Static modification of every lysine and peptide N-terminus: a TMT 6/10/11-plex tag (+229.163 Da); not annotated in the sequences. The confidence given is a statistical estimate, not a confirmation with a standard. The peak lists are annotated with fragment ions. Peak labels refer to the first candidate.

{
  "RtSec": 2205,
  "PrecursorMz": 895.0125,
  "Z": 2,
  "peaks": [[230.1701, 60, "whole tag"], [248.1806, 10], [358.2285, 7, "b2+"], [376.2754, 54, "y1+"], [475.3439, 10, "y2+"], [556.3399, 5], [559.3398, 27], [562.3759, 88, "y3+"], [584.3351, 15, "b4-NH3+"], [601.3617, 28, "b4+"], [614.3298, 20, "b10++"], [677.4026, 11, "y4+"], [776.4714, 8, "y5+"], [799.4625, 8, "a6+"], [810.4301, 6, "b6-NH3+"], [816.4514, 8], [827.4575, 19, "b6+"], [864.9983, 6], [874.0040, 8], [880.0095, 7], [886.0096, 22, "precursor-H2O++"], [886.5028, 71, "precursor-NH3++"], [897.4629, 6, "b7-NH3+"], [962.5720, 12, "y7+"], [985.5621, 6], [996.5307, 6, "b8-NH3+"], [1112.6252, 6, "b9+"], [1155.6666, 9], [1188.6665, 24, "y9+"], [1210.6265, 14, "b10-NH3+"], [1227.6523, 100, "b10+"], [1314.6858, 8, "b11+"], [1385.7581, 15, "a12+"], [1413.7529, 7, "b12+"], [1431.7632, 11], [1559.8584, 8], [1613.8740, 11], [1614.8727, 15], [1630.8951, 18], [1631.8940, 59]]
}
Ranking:
1. GASRPESVVDSVK 99%
PTMs: only the fixed ones
Theoretical neutral mass: 1788.0147 Da
Mass error: -2.4 ppm
Intensity explained: 75%
Backbone bonds with an ion: 8 of 12
Source protein: Microtubule-associated protein futsch (futsch, Q9W596)
Measured neutral mass: 1788.010 Da
Order not fixed by the main ion series: G1-A2, S3-R4, P5-E6, S7-V8

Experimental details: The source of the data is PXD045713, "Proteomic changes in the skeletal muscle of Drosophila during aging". Sample origin: Drosophila melanogaster. Experimental condition: run type: fraction series; strain: w1118; material: thorax (skeletal muscle), male; mixed conditions: age 1 week and 8 weeks; fraction: 13. Cleaved with trypsin. Instrument and fragmentation method: Orbitrap Fusion, HCD.